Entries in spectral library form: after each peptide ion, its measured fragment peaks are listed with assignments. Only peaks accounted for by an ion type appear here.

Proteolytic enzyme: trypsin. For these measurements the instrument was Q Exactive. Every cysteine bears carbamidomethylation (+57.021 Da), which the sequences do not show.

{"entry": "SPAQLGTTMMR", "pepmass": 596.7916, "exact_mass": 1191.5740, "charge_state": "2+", "mz": [1008.50,809.39,696.32,384.19,373.21,256.13,238.12,185.09,175.12,157.10,101.07,86.10], "ab": [0.066,0.287,0.380,0.188,0.227,0.086,0.073,0.187,0.217,0.366,0.177,1.000], "ann": ["y9","y7","y6","b4","int(LGTT)","b3","b3-H2O","b2","y1","a2","immonium Q","immonium L/I"]}
Conf.: 98%

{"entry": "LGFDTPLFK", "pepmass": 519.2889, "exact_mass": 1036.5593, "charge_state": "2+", "mz": [924.48,867.46,720.40,605.36,504.32,294.18,171.11], "ab": [1.000,0.300,0.626,0.314,0.964,0.838,0.517], "ann": ["y8","y7","y6","y5","y4","y2","b2"]}
Conf.: 99%

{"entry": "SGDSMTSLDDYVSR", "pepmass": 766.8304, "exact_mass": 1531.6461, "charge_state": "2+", "mz": [1186.54,1055.50,954.46,867.42,754.34,639.31,524.28,478.16,460.15,347.12,329.11,260.09,175.12,145.06,136.08], "ab": [0.102,1.000,0.677,0.240,0.381,0.163,0.130,0.098,0.095,0.311,0.146,0.455,0.143,0.315,0.082], "ann": ["y10","y9","y8","y7","y6","y5","y4","b5","b5-H2O","b4","b4-H2O","b3","y1","b2","immonium Y"]}
Conf.: 99%

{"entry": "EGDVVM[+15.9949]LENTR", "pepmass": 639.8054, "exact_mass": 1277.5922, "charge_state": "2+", "mz": [878.43,779.37,715.37,632.35,519.25,302.10,284.09,175.12,102.05], "ab": [0.380,1.000,0.296,0.356,0.319,0.697,0.210,0.215,0.246], "ann": ["y7","y6","y6-CH4SO","y5","y4","b3","b3-H2O","y1","a1"]}
Conf.: 99%

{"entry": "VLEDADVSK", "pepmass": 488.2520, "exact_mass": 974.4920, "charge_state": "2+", "mz": [877.44,876.43,763.35,745.33,634.31,519.28,448.24,431.14,401.17,333.21,302.10,243.13,234.15,216.14,215.14,215.10,213.16,187.11,185.17,169.10], "ab": [0.325,0.313,0.710,0.145,0.272,0.243,0.115,0.150,0.076,0.284,0.092,0.089,0.458,0.072,0.090,0.319,0.272,0.331,1.000,0.104], "ann": ["y8 isotope","y8","y7","y7-H2O","y6","y5","y4","int(EDAD)","int(DADV)","y3","int(DAD)","int(LE)","y2","y2-H2O","int(LE-CO)","int(DV)","b2","int(VS)","a2","int(VS-H2O)"]}
Conf.: 99%

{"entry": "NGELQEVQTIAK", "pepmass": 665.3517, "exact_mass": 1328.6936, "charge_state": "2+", "mz": [916.52,788.45,659.41,301.11,218.15,201.12,172.07,147.11,130.09,129.10,102.06,101.07], "ab": [0.245,0.339,0.193,1.000,0.279,0.551,0.593,0.303,0.331,0.568,0.244,0.678], "ann": ["y8","y7","y6","b3","y2","y2-NH3","b2","y1","y1-NH3","y1-H2O","immonium E","immonium Q"]}
Conf.: 99%